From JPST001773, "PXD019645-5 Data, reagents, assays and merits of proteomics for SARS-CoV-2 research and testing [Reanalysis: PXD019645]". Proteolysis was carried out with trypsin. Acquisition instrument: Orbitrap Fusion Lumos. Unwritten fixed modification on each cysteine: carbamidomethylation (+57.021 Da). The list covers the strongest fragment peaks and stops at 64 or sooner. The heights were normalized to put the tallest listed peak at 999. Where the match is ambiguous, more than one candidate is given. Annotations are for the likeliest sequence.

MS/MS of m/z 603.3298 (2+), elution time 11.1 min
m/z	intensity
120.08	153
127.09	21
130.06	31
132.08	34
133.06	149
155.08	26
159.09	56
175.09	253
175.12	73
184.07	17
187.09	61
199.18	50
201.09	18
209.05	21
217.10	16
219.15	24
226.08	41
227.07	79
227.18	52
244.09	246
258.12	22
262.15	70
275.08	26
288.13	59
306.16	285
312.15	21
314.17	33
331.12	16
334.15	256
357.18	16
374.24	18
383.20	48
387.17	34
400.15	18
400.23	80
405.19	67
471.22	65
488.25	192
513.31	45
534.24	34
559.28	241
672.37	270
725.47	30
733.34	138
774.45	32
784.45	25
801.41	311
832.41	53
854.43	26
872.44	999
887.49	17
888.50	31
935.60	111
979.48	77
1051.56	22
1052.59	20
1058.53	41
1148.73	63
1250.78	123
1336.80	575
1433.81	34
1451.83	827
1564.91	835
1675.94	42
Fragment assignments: 175.12 is y1, 733.34 is y7, 832.41 is y8, 979.48 is y9, 227.18 is b2, 374.24 is b3, 199.18 is a2, 120.08 is imm(F)
Sequence: LLFVGGEVSER, probability 90%
Theoretical neutral mass: 1204.6452 Da | Matched intensity: 8% | Backbone bonds with an ion: 4 of 10 | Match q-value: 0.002 | Residues whose order the peaks leave open: G5-E10